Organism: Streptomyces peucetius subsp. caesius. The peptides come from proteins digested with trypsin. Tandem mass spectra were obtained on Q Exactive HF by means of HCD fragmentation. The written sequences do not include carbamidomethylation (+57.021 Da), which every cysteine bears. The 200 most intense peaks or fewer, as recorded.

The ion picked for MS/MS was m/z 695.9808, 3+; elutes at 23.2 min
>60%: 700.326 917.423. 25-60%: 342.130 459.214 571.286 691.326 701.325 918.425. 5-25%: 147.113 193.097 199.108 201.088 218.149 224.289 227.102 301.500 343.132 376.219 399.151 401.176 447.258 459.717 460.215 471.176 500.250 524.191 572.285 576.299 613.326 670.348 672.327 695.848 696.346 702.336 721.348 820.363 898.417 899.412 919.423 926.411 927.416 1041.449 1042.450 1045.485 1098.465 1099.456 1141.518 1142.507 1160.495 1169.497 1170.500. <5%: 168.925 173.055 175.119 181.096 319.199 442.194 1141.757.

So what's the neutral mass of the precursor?
Result 2084.921 Da; calc: (m/z − 1.00728) × 3.

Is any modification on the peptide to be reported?
No, none.

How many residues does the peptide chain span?
The peptide has 20 residues.

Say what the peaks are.
y1 147.113; y2 218.149; y3 319.199; y4 376.219; y5 447.258; y6 576.299; y7 691.326; y8 820.363; y9 917.423; y9++ 459.214; y11 1045.485; y12 1160.495; b3 401.176; b4 500.250; b5 571.286; b6 700.326; b8 926.411; b9 1041.449; b10 1098.465; b11 1169.497; y9-H2O 899.412; y12-H2O 1142.507; a6 672.327; a11 1141.518; internal DG 173.055; internal EP-CO 199.108; internal AE 201.088; internal EP 227.102; internal PED 342.130; internal PEDG 399.151; internal PED isotope 343.132; y9++ isotope 459.717; y9++ 2nd isotope 460.215; b5 isotope 572.285; b6 isotope 701.325; y9 isotope 918.425; y9 2nd isotope 919.423; b8 isotope 927.416; b9 isotope 1042.450; b11 isotope 1170.500

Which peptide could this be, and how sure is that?
* RDEVAEPEDGAPEDEAGTAK (prob. 99%)

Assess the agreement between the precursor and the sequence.
The computed m/z is 695.9784; the error is therefore +3.4 ppm.

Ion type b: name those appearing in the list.
b3, b4, b5, b6, b8, b9, b10 and b11.

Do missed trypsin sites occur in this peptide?
1: after R1.

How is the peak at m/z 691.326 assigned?
What appears at m/z 691.326 is y7, namely the last 7 residues (DEAGTAK), charge 1+.